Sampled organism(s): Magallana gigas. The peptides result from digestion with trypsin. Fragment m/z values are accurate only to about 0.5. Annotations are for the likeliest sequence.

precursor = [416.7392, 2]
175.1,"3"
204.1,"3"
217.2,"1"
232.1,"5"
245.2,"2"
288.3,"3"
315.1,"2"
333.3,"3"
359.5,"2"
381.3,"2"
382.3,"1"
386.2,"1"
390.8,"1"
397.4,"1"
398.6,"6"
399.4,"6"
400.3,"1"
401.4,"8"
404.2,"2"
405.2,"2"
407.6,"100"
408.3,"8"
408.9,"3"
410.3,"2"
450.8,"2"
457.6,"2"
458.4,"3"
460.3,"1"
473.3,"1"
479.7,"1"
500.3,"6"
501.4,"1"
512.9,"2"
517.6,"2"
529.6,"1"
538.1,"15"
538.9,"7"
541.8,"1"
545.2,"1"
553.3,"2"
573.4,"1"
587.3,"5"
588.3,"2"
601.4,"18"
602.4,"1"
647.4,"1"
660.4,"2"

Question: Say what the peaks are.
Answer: 175.1 y1 +R, 288.3 y2 +L, 401.4 y3 +I, 500.3 y4 +V, 601.4 y5 +T, 232.1 b2 +C(+57.02)A, 333.3 b3 +T, 204.1 a2, 404.2 a4, 407.6 p-H2O++, 501.4 y4 isotope, 602.4 y5 isotope

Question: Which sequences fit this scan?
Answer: C(+57.02)ATVILR (confidence 98%)

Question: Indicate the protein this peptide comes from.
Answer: Phenylalanine--tRNA ligase beta subunit (CGI_10011753, K1PIB7), residues 699 to 705 (not unique: other genes encoding it, 2).

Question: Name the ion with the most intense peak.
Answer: The peak at m/z 407.6 is the ion p-H2O++, which here means the whole peptide after loss of water.